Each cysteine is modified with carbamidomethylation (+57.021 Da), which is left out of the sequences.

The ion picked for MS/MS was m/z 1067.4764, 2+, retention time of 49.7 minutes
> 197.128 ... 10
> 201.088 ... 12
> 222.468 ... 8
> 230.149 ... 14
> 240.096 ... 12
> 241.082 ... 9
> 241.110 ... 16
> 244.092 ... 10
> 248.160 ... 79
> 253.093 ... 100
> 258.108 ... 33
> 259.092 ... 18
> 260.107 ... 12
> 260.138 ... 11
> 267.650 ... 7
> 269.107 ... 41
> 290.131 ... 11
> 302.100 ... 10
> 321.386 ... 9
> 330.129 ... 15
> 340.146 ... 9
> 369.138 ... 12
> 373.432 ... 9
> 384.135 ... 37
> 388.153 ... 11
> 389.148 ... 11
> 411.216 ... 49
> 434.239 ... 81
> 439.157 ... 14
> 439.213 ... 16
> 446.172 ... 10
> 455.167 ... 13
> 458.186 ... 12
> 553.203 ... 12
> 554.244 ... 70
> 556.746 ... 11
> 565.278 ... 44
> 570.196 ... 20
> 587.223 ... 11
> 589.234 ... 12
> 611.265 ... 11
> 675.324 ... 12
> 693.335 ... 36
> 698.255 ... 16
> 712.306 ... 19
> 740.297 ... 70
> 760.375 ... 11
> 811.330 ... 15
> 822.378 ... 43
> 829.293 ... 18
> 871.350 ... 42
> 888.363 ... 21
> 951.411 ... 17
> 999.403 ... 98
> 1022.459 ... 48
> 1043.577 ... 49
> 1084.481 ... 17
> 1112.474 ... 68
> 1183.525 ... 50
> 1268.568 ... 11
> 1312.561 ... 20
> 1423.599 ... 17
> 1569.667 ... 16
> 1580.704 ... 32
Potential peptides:
1) VAMHDGEMQIAEEQMWTK | high
Modified residues: none
Molecular formula: C90H140N24O30S3
Theoretical neutral mass: 2132.9329 Da
Intensity explained: 82%
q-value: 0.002
Cleavage: one end was not made by the enzyme
Residues the ladder does not order: V1-H4, T17-K18
Explained peaks:
* 201.09 = AE internal
* 230.15 = y2-H2O
* 240.10 = EQ-H2O internal
* 241.08 = EE-H2O internal
* 241.11 = MH-CO internal
* 248.16 = y2
* 253.09 = HD internal
* 258.11 = EQ internal
* 259.09 = EE internal
* 260.11 = MQ internal
* 269.11 = MH internal
* 302.10 = DGE internal
* 330.13 = AEE internal
* 340.15 = AMH internal
* 384.14 = MHD internal
* 389.15 = EMQ internal
* 411.22 = a4
* 434.24 = y3
* 439.16 = HDGE internal
* 439.21 = b4
* 446.17 = GEMQ internal
* 455.17 = AMHD internal
* 458.19 = AEEQ internal
* 554.24 = b5
* 556.75 = b10^2
* 565.28 = y4
* 611.27 = b6
* 675.32 = y5-H2O
* 693.34 = y5
* 712.31 = b13-H2O^2
* 740.30 = b7
* 822.38 = y6
* 871.35 = b8
* 951.41 = y7
* 999.40 = b9
* 1022.46 = y8
* 1084.48 = a10
* 1112.47 = b10
* 1183.53 = b11
* 1312.56 = b12
* 1423.60 = b13-H2O
* 1569.67 = b14
* 1580.70 = y13

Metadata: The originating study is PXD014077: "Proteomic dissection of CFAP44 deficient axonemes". In terms of species, the sample is from Leishmania mexicana MHOM/GT/2001/U1103. Recorded for this sample: strain: MHOM/GT/2001/U1103 Cas9 T7; material: flagellar skeletons (axonemes) of promastigotes; genotype: parental (Cas9 T7); extract: detergent- and salt-insoluble flagellar skeleton fraction. Protease for the digest: trypsin. Tandem mass spectra were obtained on Q Exactive by means of HCD fragmentation.